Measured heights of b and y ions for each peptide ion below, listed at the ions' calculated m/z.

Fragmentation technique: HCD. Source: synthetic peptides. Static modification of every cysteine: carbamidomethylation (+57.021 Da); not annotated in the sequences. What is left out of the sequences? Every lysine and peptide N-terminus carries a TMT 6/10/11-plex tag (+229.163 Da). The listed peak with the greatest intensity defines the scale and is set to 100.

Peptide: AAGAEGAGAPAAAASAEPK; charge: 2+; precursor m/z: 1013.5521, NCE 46
301.207 47 b1
372.244 35 b2
376.276 29 y1
429.266 40 b3
473.328 100 y2
500.303 30 b4
602.371 6 y3
629.346 30 b5
673.408 3 y4
686.367 32 b6
757.404 24 b7
760.440 3 y5
814.426 45 b8
831.477 2 y6
885.463 29 b9
902.514 1 y7
982.516 2 b10
1053.553 4 b11
1124.590 3 b12
1141.641 1 y10
1195.627 1 b13

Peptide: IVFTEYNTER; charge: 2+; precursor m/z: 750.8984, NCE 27
175.119 76 y1
304.162 3 y2
343.254 100 b1
405.209 6 y3
442.323 57 b2
519.252 3 y4
589.391 20 b3
682.315 37 y5
690.439 11 b4
811.358 6 y6
819.481 40 b5
912.406 15 y7
982.545 10 b6
1059.474 31 y8
1096.588 10 b7
1158.543 48 y9
1197.635 4 b8
1326.678 18 b9

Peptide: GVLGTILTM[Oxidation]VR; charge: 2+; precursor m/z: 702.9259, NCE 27
175.119 75 y1
274.187 7 y2
287.192 29 b1
386.260 100 b2
499.344 63 b3
522.270 11 y4
556.366 16 b4
635.354 9 y5
657.413 66 b5
748.439 9 y6
906.508 31 y8
984.629 10 b8
1230.733 10 b10

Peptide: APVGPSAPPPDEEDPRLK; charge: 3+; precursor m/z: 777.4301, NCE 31
301.207 12 b1
371.760 100 y4²⁺
376.276 1 y1
489.360 1 y2
493.795 1 y6²⁺
497.328 3 b3
554.350 4 b4
558.317 6 y7²⁺
712.883 3 y10²⁺
738.435 2 b6
742.514 10 y4
761.409 12 y11²⁺
809.472 11 b7
888.970 2 y14²⁺
917.481 2 y15²⁺
1015.541 4 y17²⁺
1215.657 2 b11
1327.706 1 y9
1424.758 2 y10
1521.811 2 y11
1588.769 8 b14

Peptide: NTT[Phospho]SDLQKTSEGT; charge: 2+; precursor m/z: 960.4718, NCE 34
344.213 100 b1
445.261 55 b2
626.275 10 b3
713.307 7 b4
713.871 29 b8²⁺
764.395 13 b9²⁺
807.911 12 b10²⁺
828.334 38 b5
851.467 43 y6
872.432 49 b11²⁺
900.943 41 b12²⁺
941.418 32 b6
979.526 26 y7
1092.610 100 y8
1207.637 19 y9
1294.669 76 y10

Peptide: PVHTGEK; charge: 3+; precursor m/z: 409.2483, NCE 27
281.674 7 y3²⁺
282.179 87 b3²⁺
332.197 21 y4²⁺
332.703 50 b4²⁺
361.213 14 b5²⁺
376.276 43 y1
400.727 6 y5²⁺
425.735 16 b6²⁺
426.291 88 b2
505.318 27 y2
562.340 100 y3
563.350 53 b3
663.387 59 y4
664.398 14 b4

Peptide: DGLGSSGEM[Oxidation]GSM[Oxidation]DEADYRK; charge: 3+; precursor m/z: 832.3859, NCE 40
266.692 3 y2²⁺
345.197 25 b1
348.224 100 y3²⁺
376.276 23 y1
402.219 16 b2
405.737 3 y4²⁺
441.256 9 y5²⁺
505.777 30 y6²⁺
515.303 13 b3
532.377 1 y2
563.291 5 y7²⁺
572.324 14 b4
636.808 1 y8²⁺
659.356 12 b5
695.440 20 y3
746.388 11 b6
803.410 13 b7
810.467 2 y4
881.504 3 y5
932.452 22 b8
1010.547 6 y6
1079.488 1 b9
1125.574 3 y7

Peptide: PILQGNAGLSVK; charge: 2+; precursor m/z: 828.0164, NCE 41
327.223 9 b1
376.276 76 y1
440.307 100 b2
475.344 24 y2
553.391 56 b3
562.376 36 y3
675.460 10 y4
681.450 30 b4
732.482 21 y5
738.471 12 b5
803.519 12 y6
852.514 18 b6
917.562 6 y7
923.551 11 b7
974.583 16 y8
980.573 14 b8
1093.657 7 b9
1102.642 7 y9
1180.689 6 b10
1215.726 7 y10
1328.810 1 y11